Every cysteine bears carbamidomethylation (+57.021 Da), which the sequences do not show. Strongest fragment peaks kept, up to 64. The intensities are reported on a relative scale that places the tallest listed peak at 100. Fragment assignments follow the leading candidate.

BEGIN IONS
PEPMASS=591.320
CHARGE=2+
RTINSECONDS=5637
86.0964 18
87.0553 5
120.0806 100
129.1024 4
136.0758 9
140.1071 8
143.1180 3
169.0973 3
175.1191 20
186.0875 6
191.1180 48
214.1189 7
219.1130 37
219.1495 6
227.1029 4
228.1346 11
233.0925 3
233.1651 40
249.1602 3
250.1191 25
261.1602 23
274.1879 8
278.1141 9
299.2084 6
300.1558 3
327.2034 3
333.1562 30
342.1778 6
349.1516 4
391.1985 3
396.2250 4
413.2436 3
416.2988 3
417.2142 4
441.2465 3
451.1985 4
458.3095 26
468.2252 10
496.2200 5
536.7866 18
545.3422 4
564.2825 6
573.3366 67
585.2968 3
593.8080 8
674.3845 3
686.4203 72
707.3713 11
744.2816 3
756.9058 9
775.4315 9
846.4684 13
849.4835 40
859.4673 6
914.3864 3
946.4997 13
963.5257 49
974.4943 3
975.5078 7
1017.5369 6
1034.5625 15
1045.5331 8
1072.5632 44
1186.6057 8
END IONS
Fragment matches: 175.1191: y1 +R, 274.1879: y2 +V, 458.3095: y3 +K(prop), 573.3366: y4 +D, 686.4203: y5 +I, 849.4835: y6 +Y, 963.5257: y7 +N, 1034.5625: y8 +A, 219.1130: b2 +FA, 333.1562: b3 +N, 496.2200: b4 +Y, 946.4997: y7-NH3, 1017.5369: y8-NH3, 191.1180: a2, 468.2252: a4, 186.0875: internal AN, 250.1191: internal NY-CO, 278.1141: internal NY, 300.1558: internal DK(prop), 349.1516: internal ANY, 391.1985: internal NYI, 86.0964: Imm-L/I, 87.0553: Imm-N, 120.0806: Imm-F, 136.0758: Imm-Y
Likeliest peptide: FANYIDK(prop)VR
Est. probability: 90%
Modified residues: propionylation on K7
Chemical formula: C55H84N14O15
Calculated monoisotopic mass: 1180.6241 Da
Intensity explained: 66%
Bonds covered: 8 of 8
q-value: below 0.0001
Source protein: Vimentin (VIM, P08670)
Taxon: Homo sapiens

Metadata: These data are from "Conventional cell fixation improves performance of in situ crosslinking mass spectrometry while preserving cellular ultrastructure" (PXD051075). Species in the dataset: Escherichia coli and Homo sapiens. Live, formaldehyde-fixed or fixed+permeabilized A549 cells labeled with 1 mM NHS ester for 30 min, Tris-quenched, formaldehyde reversed by boiling, SP3 cleanup, trypsin digest, C18 ZipTip; nanoLC C18 50 cm, Orbitrap Eclipse DDA stepped HCD. Sample details: strain: A549; material: cells; treatment: no fixation; dose: 1 mM labeling reagent; time: 30 min labeling; medium: Ham's F-12K with 10% FBS. The proteins had been digested by trypsin. Instrument = Orbitrap Eclipse; fragmentation = HCD.